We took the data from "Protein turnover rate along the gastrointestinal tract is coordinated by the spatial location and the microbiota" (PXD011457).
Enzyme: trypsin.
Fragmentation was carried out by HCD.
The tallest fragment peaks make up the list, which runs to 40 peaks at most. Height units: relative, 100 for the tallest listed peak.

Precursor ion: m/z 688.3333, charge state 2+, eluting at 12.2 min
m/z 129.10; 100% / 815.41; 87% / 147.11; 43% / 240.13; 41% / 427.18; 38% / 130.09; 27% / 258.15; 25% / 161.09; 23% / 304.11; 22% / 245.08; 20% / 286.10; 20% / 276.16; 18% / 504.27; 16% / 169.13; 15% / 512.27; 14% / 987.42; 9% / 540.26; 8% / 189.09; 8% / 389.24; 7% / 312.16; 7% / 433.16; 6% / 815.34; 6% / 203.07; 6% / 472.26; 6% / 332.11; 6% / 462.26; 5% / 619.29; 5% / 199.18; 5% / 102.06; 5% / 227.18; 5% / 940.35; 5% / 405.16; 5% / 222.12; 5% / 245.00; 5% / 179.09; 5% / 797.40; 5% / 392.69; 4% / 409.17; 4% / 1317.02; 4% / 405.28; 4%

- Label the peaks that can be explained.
  y1 147.11, y2 276.16, y3 389.24, y4 504.27, y5 619.29, y7 815.41, y8++ 472.26, b2 189.09, b3 304.11, b4 433.16, b9 987.42, y1-H2O 129.10, y1-NH3 130.09, y2-H2O 258.15, y7-H2O 797.40, b3-H2O 286.10, a2 161.09, a4 405.16, SD internal 203.07, DE internal 245.08, PVD internal 312.16, SDE internal 332.11, PVDD internal 427.18, PVDDI internal 540.26, E immonium 102.06

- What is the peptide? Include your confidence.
  TSDEKPVDDIEK, 0.99

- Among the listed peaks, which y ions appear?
  y1, y2, y3, y4, y5, y7 and y8.

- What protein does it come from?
  Large ribosomal subunit protein uL1m (Mrpl1, Q99N96), residues 65 to 76.